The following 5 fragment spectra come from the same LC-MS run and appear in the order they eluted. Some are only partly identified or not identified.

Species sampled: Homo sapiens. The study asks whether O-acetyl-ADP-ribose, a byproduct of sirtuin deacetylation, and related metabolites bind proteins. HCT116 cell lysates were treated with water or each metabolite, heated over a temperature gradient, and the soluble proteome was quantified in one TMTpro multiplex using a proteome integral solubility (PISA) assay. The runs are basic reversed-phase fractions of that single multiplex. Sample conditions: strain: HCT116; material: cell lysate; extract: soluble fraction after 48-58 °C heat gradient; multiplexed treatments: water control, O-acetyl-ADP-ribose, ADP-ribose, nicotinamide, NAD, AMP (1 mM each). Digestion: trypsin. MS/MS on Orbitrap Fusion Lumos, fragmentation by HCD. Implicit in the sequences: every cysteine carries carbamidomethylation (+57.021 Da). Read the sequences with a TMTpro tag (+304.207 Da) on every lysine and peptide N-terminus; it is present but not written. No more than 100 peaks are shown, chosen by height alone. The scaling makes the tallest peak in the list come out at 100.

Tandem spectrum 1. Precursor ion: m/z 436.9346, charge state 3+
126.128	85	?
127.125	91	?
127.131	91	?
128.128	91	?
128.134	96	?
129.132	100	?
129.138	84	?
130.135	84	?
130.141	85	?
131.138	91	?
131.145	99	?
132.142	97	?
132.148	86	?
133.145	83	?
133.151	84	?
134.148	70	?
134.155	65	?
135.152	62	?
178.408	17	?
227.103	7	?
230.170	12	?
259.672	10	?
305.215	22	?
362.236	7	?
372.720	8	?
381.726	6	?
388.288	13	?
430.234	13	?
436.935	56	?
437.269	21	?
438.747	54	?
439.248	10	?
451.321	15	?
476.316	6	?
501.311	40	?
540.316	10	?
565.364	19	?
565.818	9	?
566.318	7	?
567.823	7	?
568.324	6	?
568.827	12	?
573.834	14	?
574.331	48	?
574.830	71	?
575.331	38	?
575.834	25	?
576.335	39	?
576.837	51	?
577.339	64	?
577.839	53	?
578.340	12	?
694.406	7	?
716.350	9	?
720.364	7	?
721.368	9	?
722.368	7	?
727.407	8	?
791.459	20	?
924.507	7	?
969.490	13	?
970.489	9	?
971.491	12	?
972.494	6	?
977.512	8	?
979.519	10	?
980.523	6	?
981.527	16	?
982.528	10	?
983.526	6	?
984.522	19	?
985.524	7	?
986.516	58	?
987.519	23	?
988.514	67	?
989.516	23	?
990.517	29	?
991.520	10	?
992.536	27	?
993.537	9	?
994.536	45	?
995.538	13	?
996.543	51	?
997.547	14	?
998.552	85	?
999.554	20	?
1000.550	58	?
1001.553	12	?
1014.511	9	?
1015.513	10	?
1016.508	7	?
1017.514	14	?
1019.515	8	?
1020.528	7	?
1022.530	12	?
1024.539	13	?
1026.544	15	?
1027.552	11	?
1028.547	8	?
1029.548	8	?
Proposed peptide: no confident match

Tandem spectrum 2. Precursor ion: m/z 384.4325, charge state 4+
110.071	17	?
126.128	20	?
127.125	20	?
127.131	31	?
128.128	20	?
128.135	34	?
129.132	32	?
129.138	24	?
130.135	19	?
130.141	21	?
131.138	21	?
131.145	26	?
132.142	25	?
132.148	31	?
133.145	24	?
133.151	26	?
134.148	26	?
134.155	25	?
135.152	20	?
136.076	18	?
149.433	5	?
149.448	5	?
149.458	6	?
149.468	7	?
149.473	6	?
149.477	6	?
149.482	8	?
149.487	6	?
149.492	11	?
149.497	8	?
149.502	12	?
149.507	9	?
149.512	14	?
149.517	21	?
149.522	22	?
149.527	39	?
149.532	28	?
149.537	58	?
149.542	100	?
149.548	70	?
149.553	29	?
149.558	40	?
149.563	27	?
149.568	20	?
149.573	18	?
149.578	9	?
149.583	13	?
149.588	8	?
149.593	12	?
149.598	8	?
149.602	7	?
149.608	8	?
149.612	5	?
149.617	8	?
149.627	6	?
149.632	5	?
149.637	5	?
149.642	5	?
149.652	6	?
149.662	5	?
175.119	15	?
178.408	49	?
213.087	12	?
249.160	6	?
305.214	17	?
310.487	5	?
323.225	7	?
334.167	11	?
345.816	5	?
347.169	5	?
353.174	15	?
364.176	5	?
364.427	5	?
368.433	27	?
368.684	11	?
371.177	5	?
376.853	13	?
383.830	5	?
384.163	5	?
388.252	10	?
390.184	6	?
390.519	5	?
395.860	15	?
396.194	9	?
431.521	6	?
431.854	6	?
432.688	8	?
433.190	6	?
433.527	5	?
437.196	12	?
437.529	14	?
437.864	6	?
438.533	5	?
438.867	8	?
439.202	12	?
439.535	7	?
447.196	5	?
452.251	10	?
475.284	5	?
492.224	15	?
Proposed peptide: none found

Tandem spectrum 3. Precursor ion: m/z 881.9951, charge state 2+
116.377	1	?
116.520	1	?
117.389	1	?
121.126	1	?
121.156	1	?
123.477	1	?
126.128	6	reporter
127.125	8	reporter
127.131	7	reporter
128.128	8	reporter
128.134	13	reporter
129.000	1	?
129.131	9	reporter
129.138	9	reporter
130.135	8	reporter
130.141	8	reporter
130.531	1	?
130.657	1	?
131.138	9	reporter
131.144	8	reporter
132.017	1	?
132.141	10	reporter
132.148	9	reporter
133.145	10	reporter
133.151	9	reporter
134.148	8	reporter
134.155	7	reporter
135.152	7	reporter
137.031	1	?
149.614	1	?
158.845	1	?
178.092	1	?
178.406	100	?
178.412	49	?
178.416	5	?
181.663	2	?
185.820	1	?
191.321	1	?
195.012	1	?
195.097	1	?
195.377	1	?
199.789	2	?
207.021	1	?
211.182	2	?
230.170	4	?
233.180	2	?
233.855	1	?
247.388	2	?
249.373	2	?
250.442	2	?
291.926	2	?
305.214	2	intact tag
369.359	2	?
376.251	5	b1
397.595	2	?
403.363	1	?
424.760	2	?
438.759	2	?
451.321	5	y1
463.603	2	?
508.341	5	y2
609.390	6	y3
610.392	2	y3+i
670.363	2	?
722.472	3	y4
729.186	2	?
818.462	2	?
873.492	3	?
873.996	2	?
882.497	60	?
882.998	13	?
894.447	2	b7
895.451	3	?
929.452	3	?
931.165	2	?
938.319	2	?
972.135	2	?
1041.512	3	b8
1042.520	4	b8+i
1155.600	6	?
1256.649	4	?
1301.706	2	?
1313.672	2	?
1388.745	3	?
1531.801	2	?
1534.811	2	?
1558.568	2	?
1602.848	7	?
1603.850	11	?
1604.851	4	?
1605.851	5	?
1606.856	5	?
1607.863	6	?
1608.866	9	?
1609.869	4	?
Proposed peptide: ASGGTSEFITGK (confidence 0.85)
Cleavages seen: 6 of 11; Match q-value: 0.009; Order not shown by the fragments: S2-E7

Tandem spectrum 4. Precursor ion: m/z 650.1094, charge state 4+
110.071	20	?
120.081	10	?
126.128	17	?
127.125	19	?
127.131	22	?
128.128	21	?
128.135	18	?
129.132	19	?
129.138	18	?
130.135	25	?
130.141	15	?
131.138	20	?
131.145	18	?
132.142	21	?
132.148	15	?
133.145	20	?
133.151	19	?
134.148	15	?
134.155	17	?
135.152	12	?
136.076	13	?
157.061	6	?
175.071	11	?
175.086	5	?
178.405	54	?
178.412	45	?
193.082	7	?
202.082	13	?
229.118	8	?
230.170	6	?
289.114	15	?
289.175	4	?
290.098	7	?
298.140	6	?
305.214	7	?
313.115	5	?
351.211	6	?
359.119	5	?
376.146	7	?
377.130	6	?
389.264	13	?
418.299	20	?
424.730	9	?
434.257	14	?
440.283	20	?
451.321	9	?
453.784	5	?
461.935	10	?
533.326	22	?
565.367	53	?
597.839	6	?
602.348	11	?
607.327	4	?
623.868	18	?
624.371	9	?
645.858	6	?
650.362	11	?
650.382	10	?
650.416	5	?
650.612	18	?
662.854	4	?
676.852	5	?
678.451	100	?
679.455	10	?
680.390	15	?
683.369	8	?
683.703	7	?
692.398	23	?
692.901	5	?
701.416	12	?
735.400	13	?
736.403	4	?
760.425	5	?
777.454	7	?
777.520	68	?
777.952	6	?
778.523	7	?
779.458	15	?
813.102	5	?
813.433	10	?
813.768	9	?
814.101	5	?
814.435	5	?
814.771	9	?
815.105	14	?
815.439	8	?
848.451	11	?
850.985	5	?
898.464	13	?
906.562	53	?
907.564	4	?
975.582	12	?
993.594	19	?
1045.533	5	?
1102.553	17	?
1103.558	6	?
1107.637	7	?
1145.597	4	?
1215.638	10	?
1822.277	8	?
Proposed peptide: unidentified

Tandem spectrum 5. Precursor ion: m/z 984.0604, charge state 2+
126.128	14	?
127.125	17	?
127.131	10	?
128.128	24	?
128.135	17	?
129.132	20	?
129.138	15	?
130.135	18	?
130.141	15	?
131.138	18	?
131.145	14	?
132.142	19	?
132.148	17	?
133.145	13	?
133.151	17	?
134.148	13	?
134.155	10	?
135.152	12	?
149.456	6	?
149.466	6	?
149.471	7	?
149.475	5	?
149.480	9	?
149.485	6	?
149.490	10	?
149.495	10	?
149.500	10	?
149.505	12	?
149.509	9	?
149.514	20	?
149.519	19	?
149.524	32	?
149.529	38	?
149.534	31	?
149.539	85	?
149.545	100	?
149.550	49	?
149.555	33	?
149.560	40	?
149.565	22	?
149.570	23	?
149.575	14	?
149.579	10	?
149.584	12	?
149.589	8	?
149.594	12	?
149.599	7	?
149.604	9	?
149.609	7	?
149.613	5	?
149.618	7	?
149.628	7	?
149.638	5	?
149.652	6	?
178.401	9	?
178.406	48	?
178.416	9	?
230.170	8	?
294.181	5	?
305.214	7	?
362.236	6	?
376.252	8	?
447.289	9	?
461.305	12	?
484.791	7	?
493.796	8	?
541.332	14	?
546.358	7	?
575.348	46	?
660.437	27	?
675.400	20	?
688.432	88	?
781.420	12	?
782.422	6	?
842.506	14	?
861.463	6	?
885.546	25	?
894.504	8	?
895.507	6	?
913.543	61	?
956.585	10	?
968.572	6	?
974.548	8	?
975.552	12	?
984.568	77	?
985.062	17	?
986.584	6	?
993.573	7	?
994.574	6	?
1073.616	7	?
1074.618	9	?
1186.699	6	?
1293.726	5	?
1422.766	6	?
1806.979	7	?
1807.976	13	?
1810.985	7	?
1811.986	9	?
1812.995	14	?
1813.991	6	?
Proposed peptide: no peptide assigned